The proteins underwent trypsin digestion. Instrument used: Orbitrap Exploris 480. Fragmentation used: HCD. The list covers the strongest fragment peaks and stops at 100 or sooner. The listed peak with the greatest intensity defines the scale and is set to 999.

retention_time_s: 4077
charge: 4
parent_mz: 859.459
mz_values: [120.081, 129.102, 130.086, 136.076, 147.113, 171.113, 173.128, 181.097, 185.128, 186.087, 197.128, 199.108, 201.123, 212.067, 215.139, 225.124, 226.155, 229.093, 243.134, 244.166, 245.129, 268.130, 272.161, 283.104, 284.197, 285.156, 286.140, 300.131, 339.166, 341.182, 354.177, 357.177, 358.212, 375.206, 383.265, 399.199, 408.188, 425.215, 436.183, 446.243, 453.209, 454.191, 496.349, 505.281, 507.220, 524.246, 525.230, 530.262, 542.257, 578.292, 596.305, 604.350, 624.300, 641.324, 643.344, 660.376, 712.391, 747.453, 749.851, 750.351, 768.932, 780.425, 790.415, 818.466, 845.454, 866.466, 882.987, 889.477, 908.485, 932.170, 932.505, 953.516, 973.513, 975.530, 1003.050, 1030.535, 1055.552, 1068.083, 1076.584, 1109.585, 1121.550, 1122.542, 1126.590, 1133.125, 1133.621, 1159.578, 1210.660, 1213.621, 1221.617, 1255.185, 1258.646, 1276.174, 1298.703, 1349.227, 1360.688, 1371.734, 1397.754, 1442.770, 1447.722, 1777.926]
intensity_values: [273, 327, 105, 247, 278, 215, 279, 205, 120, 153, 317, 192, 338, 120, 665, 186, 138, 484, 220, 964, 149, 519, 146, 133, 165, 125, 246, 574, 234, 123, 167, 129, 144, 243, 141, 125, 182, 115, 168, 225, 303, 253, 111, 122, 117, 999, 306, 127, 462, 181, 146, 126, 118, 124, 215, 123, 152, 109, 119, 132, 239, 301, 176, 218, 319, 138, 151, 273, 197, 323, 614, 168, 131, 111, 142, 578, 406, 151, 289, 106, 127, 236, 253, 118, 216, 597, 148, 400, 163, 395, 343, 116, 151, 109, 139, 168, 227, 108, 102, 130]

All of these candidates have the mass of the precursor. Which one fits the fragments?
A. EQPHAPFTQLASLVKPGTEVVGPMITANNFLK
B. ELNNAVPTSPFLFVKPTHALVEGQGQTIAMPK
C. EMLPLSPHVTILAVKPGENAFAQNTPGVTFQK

(B)

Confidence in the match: almost certain, 99%
Assignments:
120.081	imm F
129.102	y(1)-18
130.086	y(1)-17
147.113	y(1)
171.113	int. AV
181.097	int. PT-18
186.087	int. NA
197.128	int. VP
199.108	int. PT
215.139	a(2)
225.124	b(2)-18
226.155	y(2)-18
229.093	int. NN
243.134	b(2)
244.166	y(2)
245.129	int. PF
268.130	int. PTS-18
285.156	int. NAV
286.140	int. PTS
300.131	int. NNA
339.166	b(3)-18
357.177	b(3)
358.212	int. PFL
375.206	y(3)
399.199	int. NNAV
446.243	y(4)
453.209	b(4)-18
454.191	b(4)-17
505.281	int. PFLF
524.246	b(5)-18
525.230	b(5)-17
530.262	int. PTSPF
542.257	b(5)
604.350	int. PFLFV
624.300	b(6)-17
641.324	b(6)
643.344	y(6)-17
660.376	y(6)
790.415	y(15)^2+
845.454	y(8)
932.170	y(26)^3+
932.505	y(26)^3+ M+1
953.516	y(18)^2+
973.513	y(9)
1003.050	y(19)^2+
1030.535	y(10)
1076.584	y(20)^2+
1133.125	y(21)^2+
1133.621	y(21)^2+ M+1
1159.578	y(11)
1255.185	y(23)^2+
1258.646	y(12)
1298.703	y(24)^2+
1349.227	y(25)^2+
1371.734	y(13)
1397.754	y(26)^2+
1442.770	y(14)
1777.926	y(17)
Probably mixed in: LAVVLVGDDPASVVYAK, 2+, precursor 858.48. Ions: b(2) 185.128, b(3) 284.197, b(4) 383.265, b(5) 496.349, y(11) 1121.550